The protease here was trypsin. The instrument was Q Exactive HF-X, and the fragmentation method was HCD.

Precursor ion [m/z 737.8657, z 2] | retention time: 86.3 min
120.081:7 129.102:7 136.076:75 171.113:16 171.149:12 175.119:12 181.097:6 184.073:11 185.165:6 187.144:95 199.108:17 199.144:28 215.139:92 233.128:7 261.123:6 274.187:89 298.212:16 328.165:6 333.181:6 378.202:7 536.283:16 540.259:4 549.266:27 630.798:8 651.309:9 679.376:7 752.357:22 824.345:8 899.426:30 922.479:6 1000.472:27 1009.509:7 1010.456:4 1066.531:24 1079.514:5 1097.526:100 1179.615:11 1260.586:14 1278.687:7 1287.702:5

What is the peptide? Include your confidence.
TLYPTFTDFDVR (confidence 99%)

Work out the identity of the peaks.
120.081 imm(F) | 136.076 imm(Y) | 171.113 internal PT-CO | 175.119 y(1) | 181.097 internal PT-H2O | 187.144 a(2) | 199.108 internal PT | 215.139 b(2) | 233.128 internal YP-CO | 261.123 internal YP | 274.187 y(2) | 378.202 b(3) | 536.283 y(4) | 540.259 y(9)-H2O^2 | 549.266 y(9)^2 | 630.798 y(10)^2 | 651.309 y(5) | 752.357 y(6) | 899.426 y(7) | 1000.472 y(8) | 1079.514 y(9)-H2O | 1097.526 y(9) | 1260.586 y(10)